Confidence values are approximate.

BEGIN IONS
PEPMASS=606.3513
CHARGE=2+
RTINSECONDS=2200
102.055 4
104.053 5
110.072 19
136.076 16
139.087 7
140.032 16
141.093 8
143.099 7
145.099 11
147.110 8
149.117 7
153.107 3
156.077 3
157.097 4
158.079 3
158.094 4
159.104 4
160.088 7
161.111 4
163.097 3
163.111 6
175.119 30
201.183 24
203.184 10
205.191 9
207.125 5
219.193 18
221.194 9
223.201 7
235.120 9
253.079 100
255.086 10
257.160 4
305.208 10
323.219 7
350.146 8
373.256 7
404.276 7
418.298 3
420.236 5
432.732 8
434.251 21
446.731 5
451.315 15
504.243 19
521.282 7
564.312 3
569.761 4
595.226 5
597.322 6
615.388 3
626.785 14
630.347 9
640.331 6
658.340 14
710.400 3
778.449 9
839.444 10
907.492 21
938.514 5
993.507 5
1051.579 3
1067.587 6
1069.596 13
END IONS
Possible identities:
* [iTRAQ8plex]-EYLEVVR - 99%
Modifications: an iTRAQ 8-plex tag on the N-terminus; Formula: C48[13C]7H90N13[15N]O16; Error: +1.3 ppm; From protein: Serine protease K12H4.7 (C7M84_017816, A0A3R7PF56); Protein positions: 208-214; Residues the ladder does not order: none
Explained peaks: 175.119 y1 | 434.251 b1 | 136.076 immonium Y | 839.444 b4 | 778.449 y6 | 373.256 y3 | 597.322 b2 | 938.514 b5 | 102.055 immonium E | 257.160 y2-NH3 | 158.094 y1-NH3 | 710.400 b3 | 615.388 y5

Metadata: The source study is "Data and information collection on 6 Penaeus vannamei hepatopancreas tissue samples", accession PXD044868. The sample derives from Penaeus vannamei. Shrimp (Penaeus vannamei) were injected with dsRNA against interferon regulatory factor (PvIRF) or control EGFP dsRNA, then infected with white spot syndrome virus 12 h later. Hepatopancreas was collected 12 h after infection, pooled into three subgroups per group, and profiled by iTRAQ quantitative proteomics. The sample: material: hepatopancreas; treatment: white spot syndrome virus infection; time: 12 h post infection. The enzyme used for digestion was trypsin. The mass spectrometer was Q Exactive HF.